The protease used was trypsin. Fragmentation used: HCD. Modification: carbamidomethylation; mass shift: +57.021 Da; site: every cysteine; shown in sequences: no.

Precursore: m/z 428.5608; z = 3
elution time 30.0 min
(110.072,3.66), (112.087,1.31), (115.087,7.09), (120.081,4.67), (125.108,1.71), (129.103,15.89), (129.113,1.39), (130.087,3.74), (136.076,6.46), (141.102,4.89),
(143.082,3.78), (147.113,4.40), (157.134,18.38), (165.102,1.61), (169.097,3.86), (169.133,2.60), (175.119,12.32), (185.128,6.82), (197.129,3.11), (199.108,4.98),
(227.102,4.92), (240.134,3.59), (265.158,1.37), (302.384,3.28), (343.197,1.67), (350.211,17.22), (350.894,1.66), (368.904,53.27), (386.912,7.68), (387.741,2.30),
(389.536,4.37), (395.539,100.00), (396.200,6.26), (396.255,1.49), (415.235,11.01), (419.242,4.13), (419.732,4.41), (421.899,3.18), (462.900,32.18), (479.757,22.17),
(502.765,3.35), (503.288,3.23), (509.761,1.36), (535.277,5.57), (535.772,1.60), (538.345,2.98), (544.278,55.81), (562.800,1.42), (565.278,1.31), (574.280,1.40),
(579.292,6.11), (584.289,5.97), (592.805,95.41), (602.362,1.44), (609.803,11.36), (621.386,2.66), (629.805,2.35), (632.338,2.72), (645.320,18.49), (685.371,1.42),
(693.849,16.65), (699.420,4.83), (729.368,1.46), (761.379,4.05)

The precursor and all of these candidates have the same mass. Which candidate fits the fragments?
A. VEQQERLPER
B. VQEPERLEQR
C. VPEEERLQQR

VPEEERLQQR, listed as C.

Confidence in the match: very strong
Fragment assignments:
- y1, 175.12
- y6^2+, 415.24
- y7^2+, 479.76
- y8^2+, 544.28
- y9^2+, 592.81
- y9^3+, 395.54
- b2, 197.13
- y8-H2O^2+, 535.28
- y9-NH3^2+, 584.29
- a2, 169.13
- R-NH3 immonium, 112.09
- R immonium, 129.11